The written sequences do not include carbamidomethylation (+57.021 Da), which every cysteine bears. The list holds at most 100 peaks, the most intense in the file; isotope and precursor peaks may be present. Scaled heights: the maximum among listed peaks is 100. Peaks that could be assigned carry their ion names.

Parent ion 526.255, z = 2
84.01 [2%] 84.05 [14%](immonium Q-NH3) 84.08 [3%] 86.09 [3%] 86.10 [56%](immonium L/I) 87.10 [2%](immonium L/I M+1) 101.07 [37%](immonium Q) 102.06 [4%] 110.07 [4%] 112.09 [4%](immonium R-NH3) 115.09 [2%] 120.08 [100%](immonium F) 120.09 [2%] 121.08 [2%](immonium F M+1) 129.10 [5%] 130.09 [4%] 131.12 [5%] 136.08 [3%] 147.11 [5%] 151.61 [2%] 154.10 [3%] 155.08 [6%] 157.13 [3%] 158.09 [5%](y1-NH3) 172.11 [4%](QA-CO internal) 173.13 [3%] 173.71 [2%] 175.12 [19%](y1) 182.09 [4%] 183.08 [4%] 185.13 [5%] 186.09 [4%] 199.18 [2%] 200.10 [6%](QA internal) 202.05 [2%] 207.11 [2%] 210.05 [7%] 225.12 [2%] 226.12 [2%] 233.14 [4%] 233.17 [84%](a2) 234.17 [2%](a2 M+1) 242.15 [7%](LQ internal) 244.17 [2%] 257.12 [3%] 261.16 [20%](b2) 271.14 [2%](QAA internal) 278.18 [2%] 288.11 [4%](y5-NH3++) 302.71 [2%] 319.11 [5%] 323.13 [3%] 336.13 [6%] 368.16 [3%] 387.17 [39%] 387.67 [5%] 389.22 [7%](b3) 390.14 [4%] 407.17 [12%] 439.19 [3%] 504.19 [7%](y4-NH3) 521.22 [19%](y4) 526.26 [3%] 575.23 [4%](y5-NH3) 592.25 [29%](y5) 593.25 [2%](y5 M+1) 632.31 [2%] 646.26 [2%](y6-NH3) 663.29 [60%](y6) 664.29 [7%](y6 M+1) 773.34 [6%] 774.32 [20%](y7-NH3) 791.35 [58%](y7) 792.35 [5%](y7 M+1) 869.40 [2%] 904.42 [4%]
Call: FLQAAN(deam)ACR (confidence 0.60) or something else (confidence 0.40)

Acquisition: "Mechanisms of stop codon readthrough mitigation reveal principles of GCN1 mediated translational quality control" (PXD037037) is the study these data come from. Species listed for the study: Caenorhabditis elegans and Homo sapiens. Protease for the digest: trypsin. Instrument and fragmentation method: Q Exactive HF, HCD.